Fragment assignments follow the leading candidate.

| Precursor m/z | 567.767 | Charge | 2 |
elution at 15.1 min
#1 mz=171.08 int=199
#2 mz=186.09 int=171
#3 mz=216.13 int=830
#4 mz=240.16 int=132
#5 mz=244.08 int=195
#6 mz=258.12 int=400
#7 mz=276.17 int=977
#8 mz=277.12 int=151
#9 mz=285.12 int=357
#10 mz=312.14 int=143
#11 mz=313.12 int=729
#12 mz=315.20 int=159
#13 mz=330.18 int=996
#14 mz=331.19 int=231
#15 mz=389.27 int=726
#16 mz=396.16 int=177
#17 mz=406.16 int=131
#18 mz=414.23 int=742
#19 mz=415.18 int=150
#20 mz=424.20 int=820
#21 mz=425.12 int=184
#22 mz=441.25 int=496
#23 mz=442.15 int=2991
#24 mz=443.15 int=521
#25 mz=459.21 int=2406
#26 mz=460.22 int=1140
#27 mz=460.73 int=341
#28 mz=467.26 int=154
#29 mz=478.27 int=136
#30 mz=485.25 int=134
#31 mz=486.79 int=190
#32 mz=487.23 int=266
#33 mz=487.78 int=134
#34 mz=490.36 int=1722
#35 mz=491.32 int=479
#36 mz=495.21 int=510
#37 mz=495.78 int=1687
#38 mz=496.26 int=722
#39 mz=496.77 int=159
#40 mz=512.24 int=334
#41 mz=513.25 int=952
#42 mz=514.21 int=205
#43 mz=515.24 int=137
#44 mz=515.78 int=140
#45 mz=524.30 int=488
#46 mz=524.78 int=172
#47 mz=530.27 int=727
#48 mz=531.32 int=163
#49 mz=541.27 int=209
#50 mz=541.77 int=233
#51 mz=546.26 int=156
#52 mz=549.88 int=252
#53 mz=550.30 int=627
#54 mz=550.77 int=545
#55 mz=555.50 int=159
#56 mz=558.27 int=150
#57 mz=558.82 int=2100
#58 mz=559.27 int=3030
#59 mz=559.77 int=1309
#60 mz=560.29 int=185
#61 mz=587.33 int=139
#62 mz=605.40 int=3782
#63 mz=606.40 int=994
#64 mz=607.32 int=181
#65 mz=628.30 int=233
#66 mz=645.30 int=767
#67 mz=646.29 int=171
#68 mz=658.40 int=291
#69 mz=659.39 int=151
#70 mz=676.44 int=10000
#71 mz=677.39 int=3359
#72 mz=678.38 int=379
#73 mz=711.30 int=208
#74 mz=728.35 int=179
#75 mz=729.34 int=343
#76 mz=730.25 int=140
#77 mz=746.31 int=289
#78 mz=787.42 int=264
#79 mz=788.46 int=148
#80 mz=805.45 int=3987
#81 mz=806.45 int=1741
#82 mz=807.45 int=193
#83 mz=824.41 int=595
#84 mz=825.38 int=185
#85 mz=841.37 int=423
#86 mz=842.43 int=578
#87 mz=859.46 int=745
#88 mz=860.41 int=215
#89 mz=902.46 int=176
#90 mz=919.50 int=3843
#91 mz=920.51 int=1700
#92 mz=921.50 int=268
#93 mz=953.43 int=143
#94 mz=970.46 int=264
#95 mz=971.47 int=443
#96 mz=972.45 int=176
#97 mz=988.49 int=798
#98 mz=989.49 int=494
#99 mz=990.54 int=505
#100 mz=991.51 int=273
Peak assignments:
276.17	y2+
389.27	y3+
490.36	y4+
605.40	y5+
676.44	y6+
805.45	y7+
919.50	y8+
990.54	y9+
495.78	y9++
524.30	y10++
216.13	b3+
330.18	b4+
459.21	b5+
530.27	b6+
645.30	b7+
746.31	b8+
859.46	b9+
988.49	b10+
258.12	y2-H2O+
658.40	y6-H2O+
787.42	y7-H2O+
313.12	b4-NH3+
441.25	b5-H2O+
442.15	b5-NH3+
512.24	b6-H2O+
513.25	b6-NH3+
628.30	b7-NH3+
729.34	b8-NH3+
841.37	b9-H2O+
842.43	b9-NH3+
970.46	b10-H2O+
971.47	b10-NH3+
558.82	precursor-H2O++
443.15	b5-NH3+ iso1
491.32	y4+ iso1
514.21	b6-NH3+ iso1
531.32	b6+ iso1
606.40	y5+ iso1
646.29	b7+ iso1
677.39	y6+ iso1
730.25	b8-NH3+ iso1
806.45	y7+ iso1
860.41	b9+ iso1
920.51	y8+ iso1
989.49	b10+ iso1
991.51	y9+ iso1
Putative IDs:
  SGANEADTIEK 99%
PTMs: none; Elemental formula: C45H75N13O21; Share of listed intensity explained: 76%; Bond coverage: 10 of 10; Neutral mass: 1133.519 Da; Residues the ladder does not order: none

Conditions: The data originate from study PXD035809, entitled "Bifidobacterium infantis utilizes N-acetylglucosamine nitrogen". The study covers Bifidobacterium longum subsp. infantis and Bifidobacterium longum subsp. infantis ATCC 15697 = JCM 1222 = DSM 20088. Conditions of this sample: strain: ATCC 15697 (UMA 272); material: cells; medium: modified MRS with L-cysteine 0.03% only; time: mid-exponential phase. Proteins were subjected to digestion with trypsin. Mass spectrometer: Orbitrap Fusion. Fragment m/z values are accurate only to about 0.5.